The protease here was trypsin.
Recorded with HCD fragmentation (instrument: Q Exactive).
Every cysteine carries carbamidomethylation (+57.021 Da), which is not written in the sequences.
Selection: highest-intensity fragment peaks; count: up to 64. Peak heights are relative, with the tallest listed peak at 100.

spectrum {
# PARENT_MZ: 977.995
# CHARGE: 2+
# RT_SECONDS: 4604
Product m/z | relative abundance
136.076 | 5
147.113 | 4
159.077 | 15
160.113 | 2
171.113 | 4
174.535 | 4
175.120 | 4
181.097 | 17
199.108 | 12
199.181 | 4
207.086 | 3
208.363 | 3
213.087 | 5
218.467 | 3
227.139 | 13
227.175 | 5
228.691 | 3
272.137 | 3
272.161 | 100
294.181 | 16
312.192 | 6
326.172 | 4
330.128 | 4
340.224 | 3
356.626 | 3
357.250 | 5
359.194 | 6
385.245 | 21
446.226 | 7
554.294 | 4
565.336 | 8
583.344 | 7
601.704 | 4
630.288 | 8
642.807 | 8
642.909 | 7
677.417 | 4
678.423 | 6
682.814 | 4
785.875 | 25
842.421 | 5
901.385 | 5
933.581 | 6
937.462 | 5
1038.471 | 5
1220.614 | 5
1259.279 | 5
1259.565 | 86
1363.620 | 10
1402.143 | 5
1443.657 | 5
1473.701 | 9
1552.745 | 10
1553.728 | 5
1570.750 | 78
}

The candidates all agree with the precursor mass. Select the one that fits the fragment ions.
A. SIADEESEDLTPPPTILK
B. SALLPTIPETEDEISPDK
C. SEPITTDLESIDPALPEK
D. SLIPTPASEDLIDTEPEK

B, that is, SALLPTIPETEDEISPDK. Number of matched b and y ions: 3 for A, 13 for B, 1 for C and 2 for D.

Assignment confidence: 99%
Matched peaks:
147.113 → y1
359.194 → y3
446.226 → y4
1259.565 → y11
630.288 → y11++
1473.701 → y13
1570.750 → y14
785.875 → y14++
842.421 → y15++
159.077 → b2
272.161 → b3
385.245 → b4
583.344 → b6
1552.745 → y14-H2O
1553.728 → y14-NH3
565.336 → b6-H2O
678.423 → b7-H2O
357.250 → a4
171.113 → internal-PT-CO
181.097 → internal-PT-H2O
199.108 → internal-PT
199.181 → internal-LL-CO
213.087 → internal-PD
227.175 → internal-LL
294.181 → internal-LPT-H2O
312.192 → internal-LPT